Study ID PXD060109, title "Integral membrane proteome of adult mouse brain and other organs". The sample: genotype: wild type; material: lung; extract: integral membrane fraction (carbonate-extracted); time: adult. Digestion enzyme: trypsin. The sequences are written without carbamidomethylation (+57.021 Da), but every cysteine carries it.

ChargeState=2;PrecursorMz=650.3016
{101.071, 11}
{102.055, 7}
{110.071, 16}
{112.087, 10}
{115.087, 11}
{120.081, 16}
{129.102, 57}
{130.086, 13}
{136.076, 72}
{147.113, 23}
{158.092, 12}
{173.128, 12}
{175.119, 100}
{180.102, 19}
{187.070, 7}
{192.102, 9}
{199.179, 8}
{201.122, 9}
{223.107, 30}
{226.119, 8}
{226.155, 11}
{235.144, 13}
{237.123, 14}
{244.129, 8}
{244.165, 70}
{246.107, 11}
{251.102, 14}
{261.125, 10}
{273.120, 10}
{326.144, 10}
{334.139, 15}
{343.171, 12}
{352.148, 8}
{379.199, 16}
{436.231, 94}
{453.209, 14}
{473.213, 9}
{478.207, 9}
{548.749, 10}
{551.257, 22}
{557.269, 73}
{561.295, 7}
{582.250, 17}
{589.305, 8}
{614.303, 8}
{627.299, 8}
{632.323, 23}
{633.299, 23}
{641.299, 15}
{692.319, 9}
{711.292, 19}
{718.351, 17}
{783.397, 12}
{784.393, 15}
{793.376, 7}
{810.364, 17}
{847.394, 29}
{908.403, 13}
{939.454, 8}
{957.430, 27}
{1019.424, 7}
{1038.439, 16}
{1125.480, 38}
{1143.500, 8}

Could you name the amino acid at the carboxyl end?
Residue: arginine (R).

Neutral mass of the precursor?
The value is 1298.589 Da, the product of (m/z − 1.00728) and 2.

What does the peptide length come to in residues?
Its length is 10 residues.

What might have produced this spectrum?
ADRFVEEYDR, near certain, 99%

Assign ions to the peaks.
175.119: y1; 557.269: y8(2+); 136.076: Y immonium; 1125.480: b9; 847.394: b7; 957.430: y7; 711.292: y5; 810.364: y6; 582.250: y4; 718.351: b6; 120.081: F immonium; 641.299: precursor-H2O(2+); 453.209: y3; 343.171: b3; 158.092: y1-NH3; 273.120: y2-NH3; 112.087: R-NH3 immonium; 548.749: y8-NH3(2+); 326.144: b3-NH3; 473.213: b4-NH3; 589.305: b5; 187.070: b2; 102.055: E immonium

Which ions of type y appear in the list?
y1, y3, y4, y5, y6, y7 and y8.

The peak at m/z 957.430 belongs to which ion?
The m/z 957.430 peak is y7, meaning the last 7 residues (FVEEYDR), charge 1+.

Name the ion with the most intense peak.
m/z 175.119 corresponds to y1, i.e. the last residue (R), charge 1+.

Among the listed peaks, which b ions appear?
b2, b3, b5, b6, b7 and b9.